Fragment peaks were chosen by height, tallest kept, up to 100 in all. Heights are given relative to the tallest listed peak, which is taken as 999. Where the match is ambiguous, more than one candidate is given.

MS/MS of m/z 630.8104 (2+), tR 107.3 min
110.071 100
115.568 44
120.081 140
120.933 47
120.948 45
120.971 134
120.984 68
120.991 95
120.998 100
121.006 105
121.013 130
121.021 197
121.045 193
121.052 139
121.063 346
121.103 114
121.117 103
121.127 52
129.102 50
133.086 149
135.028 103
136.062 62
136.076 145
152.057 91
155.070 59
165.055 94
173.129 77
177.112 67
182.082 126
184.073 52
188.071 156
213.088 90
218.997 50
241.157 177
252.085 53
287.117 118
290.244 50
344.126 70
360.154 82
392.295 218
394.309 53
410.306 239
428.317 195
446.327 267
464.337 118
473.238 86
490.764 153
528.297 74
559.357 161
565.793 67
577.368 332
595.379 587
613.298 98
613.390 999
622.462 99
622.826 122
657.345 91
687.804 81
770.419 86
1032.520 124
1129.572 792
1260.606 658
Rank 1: MPDFLEKLHM [0.99]
Modifications: none | Chemical formula: C57H89N13O15S2 | Monoisotopic mass: 1259.6043 Da | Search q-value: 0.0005 | Protein match: StAR-related lipid transfer protein 7, mitochondrial (STARD7, Q9NQZ5) | Residues: 311-320 | Taxon: Homo sapiens | Residues whose order the peaks leave open: K7-L8, H9-M10
Labelled peaks: {"287.117": "y2", "528.297": "y4", "657.345": "y5", "770.419": "y6", "1032.520": "y8", "1129.572": "y9", "344.126": "b3", "1260.606": "prec", "110.071": "H immonium", "120.081": "F immonium"}

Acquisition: This sample is of Homo sapiens origin. Sample details: material: primary tumor tissue (rectum); clinical group: rectum adenocarcinoma; extract: HLA class I peptides (W6/32 immunoprecipitation). The samples were not digested with a protease. The instrument was Orbitrap Ascend.